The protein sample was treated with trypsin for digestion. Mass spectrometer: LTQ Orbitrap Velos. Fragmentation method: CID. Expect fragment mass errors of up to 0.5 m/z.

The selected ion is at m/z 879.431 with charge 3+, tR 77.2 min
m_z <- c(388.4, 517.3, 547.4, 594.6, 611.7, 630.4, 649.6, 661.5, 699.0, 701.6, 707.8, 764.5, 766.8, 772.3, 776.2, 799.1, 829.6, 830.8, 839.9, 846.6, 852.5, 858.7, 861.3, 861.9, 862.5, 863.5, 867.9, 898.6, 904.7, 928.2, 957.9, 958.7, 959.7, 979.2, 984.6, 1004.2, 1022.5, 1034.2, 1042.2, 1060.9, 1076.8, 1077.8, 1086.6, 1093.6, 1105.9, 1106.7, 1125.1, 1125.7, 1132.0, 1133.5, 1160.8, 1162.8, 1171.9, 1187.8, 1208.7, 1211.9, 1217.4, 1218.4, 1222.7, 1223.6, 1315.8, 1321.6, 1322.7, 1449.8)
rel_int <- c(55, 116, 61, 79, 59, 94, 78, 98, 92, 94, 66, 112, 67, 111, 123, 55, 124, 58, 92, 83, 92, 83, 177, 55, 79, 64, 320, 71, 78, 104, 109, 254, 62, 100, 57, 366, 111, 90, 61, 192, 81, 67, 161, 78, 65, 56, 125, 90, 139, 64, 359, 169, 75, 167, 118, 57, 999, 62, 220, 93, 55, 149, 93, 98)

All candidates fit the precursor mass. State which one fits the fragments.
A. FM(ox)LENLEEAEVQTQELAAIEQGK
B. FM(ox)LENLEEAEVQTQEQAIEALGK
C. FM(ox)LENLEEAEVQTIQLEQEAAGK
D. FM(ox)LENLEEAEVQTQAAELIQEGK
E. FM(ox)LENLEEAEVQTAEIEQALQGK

B
Totals of matched b and y ions: 15 for A, 19 for B, 13 for C, 14 for D and 13 for E.

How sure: 0.99
Peak identities:
ion	m/z
y4	388.4
y5	517.3
y11++	594.6
y6	630.4
y12-H2O++	649.6
b11++	661.5
y13-H2O++	699.0
y7	701.6
b6	764.5
y14++	772.3
b13++	776.2
y15-H2O++	799.1
y8	829.6
b14++	839.9
b15++	904.7
y17-H2O++	928.2
y9	958.7
y18-H2O++	984.6
b17++	1004.2
b8	1022.5
b18++	1060.9
y10	1086.6
b9	1093.6
b19++	1125.1
b20++	1160.8
y21-H2O++	1162.8
y21++	1171.9
y11	1187.8
b21++	1217.4
b10	1222.7
b10 M+1	1223.6
y12	1315.8
b11	1321.6
b11 M+1	1322.7
b12	1449.8